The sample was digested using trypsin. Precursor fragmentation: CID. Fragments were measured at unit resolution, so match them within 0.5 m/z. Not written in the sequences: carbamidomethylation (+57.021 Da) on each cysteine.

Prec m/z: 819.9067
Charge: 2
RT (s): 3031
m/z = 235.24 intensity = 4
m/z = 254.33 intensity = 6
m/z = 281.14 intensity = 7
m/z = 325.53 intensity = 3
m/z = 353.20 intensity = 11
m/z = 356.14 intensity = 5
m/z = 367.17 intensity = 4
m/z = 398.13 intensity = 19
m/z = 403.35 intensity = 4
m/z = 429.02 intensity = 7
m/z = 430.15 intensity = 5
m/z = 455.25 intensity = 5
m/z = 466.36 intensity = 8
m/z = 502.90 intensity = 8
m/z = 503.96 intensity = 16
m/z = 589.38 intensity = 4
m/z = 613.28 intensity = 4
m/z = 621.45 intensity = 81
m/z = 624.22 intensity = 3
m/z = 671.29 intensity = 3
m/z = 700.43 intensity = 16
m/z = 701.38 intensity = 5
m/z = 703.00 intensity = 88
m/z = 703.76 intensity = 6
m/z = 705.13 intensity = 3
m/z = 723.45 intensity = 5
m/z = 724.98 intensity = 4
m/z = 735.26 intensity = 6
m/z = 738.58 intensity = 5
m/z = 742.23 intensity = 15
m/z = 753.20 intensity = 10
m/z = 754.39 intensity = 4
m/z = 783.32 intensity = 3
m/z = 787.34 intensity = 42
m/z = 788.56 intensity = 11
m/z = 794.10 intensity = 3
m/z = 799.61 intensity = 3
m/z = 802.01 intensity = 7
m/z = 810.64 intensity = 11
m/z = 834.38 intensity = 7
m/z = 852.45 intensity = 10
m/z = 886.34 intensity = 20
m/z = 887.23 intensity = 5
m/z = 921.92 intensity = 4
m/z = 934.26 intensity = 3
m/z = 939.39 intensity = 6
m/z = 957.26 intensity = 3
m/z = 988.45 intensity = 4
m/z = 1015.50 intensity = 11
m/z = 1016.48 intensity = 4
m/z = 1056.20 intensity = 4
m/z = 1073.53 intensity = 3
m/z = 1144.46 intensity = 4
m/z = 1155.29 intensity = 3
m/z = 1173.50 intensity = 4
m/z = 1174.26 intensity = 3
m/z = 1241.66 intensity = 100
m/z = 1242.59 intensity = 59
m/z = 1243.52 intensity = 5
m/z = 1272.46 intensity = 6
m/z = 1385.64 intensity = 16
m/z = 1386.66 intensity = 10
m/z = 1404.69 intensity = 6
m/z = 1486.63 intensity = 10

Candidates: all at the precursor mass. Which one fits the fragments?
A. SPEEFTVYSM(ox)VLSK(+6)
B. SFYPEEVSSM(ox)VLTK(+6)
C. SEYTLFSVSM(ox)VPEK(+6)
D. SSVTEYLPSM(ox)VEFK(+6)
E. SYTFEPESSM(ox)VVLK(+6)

It's B: SFYPEEVSSM(ox)VLTK(+6). Count of matched b and y ions: 2 for A, 23 for B, 1 for C, 4 for D and 2 for E.

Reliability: secure
Assignments:
ion	m/z
b2	235.24
y2	254.33
y3	367.17
b3	398.13
y4	466.36
y5	613.28
y11++	621.45
b5	624.22
y6	700.43
y6 13C	701.38
y12++	703.00
b6-H2O	735.26
b6	753.20
b6 13C	754.39
y7	787.34
precursor-H2O++	810.64
b7-H2O	834.38
b7	852.45
y8	886.34
y8 13C	887.23
b8	939.39
y9	1015.50
y9 13C	1016.48
y10	1144.46
b10-H2O	1155.29
b10	1173.50
y11	1241.66
y11 13C	1242.59
b11	1272.46
b12	1385.64
b12 13C	1386.66
y12	1404.69
b13	1486.63